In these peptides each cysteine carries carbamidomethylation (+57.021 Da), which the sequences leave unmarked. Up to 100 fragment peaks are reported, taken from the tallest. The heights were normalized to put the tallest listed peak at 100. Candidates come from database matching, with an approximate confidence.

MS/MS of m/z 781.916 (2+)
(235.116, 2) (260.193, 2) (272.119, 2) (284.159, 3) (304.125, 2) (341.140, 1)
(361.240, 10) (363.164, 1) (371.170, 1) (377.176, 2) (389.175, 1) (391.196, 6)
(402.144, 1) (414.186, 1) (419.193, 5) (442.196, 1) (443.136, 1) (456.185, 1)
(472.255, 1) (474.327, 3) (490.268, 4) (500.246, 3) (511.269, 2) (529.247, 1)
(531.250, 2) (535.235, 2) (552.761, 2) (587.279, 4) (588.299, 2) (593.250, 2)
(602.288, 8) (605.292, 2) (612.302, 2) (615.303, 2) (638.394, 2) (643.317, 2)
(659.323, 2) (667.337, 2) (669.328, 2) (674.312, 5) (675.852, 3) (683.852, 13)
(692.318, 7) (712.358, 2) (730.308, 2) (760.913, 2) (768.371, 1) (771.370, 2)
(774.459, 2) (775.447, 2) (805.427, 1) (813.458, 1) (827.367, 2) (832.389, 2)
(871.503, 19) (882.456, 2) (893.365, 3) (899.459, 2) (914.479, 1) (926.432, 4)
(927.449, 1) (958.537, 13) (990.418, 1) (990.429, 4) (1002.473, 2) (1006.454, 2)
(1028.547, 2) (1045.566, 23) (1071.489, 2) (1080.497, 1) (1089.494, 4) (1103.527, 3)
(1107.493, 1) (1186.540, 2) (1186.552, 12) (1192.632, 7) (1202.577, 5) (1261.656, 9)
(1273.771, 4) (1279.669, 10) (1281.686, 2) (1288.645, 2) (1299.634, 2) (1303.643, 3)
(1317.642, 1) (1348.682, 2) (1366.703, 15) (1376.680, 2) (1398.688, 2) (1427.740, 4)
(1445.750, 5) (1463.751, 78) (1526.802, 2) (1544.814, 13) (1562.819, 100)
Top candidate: VPSSFSSPHYITLK
Match probability: 99%
Bond coverage: 12 of 13 | From protein: Disintegrin and metalloproteinase domain-containing protein 7 (Adam7, O35227) | Location: 744-757 | Taxon: Mus musculus | Order not shown by the fragments: L13-K14
Peak identities:
ion	m/z
int(PH)	235.116
y2	260.193
b3	284.159
y3	361.240
int(PSSF)	419.193
y4	474.327
b5-18	500.246
int(PHYI)	511.269
b6-18	587.279
y10-17^2+	588.299
b6	605.292
b12-18^2+	643.317
b7-18	674.312
y12^2+	683.852
b7	692.318
b8-18	771.370
y6	774.459
y7	871.503
b9	926.432
y8	958.537
y9-17	1028.547
y9	1045.566
b10-18	1071.489
b10	1089.494
y10	1192.632
b11	1202.577
y11-18	1261.656
y11	1279.669
b12	1303.643
y12-18	1348.682
y12	1366.703
b13-18	1398.688
y13-18	1445.750
y13	1463.751
prec	1562.819

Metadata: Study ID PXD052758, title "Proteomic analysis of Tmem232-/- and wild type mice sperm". Biological source: Mus musculus. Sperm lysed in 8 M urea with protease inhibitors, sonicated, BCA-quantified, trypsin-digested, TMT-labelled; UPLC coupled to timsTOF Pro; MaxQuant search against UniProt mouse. Sample details: material: sperm from caudal epididymis; time: 8 weeks old; multiplexed genotypes: Tmem232 knockout and wild type. The protease here was trypsin. Instrument of acquisition: timsTOF Pro. Fragment peaks have been charge-reduced to 1+ wherever their charge could be determined.